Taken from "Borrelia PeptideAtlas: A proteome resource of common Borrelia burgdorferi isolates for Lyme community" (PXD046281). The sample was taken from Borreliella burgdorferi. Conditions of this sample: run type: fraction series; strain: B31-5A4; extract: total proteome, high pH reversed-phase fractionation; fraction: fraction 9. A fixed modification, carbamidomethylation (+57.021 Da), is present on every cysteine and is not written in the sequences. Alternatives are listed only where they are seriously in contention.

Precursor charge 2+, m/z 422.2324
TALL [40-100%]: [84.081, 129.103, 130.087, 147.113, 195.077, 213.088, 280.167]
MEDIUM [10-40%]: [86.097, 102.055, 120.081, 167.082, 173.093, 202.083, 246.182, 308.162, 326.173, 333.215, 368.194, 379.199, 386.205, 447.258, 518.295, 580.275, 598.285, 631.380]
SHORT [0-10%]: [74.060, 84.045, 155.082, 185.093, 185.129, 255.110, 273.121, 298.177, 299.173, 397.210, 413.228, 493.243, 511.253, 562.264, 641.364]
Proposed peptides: {"PN[+0.9840]LKENK": "98%"}
Chemical formula: C36H62N10O13 | Calculated mass: 842.4498 Da | Explained intensity: 64% | Bond coverage: 3 of 6 | Observed mass: 842.450 Da | Order not fixed by the main ion series: P1-N2, K4-N6
Peaks accounted for: imm(E-18) at 84.05 | imm(K-17) at 84.08 | imm(L/I) at 86.10 | imm(E) at 102.06 | y1-18 at 129.10 | y1-17 at 130.09 | y1 at 147.11 | a2 at 185.09 | b2-18 at 195.08 | b2 at 213.09 | a3 at 298.18 | b3-18 at 308.16 | b3 at 326.17 | precursor-18^2+ at 413.23 | y4 at 518.30 | y5 at 631.38